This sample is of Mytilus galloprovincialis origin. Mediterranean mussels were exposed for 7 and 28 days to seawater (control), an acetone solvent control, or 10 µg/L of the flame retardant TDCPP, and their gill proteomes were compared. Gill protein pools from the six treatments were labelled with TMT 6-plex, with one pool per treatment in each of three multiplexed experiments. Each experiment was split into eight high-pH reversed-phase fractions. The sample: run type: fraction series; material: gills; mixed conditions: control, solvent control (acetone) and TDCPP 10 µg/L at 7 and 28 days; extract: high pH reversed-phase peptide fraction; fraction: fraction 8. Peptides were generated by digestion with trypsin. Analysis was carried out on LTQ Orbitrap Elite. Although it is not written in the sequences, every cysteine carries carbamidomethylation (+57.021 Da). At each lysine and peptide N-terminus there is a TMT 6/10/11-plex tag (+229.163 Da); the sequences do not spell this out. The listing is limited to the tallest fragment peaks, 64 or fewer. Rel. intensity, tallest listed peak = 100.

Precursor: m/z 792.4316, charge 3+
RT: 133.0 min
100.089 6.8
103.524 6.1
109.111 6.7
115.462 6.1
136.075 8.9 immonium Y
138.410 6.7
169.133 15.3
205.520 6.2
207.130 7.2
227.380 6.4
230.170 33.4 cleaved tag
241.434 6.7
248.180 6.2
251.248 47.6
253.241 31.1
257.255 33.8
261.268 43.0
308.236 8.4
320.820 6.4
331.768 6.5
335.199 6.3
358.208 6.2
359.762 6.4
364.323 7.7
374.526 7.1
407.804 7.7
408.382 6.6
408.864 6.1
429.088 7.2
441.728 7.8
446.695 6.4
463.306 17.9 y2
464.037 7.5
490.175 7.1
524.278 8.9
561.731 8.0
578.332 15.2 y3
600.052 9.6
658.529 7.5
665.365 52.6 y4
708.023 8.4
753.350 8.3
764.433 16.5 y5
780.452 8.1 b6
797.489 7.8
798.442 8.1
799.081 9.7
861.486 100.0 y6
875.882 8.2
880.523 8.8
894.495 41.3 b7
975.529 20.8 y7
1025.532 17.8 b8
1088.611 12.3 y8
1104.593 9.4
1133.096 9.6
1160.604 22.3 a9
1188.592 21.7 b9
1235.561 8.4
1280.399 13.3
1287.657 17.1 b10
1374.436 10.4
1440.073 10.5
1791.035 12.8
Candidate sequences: {"VGHGSLNMYVLNPVSDSK": 0.99}
Molecular formula: C99[13C]8H173N25[15N]2O31S
Precursor error: +0.4 ppm
Explained intensity: 44%
Bond coverage: 11 of 17
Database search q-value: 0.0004
Source protein: Microtubule-associated protein 1 (MGAL_10B001951, A0A8B6FCP0)
Protein's organism: Mytilus galloprovincialis
Neutral mass: 2374.273 Da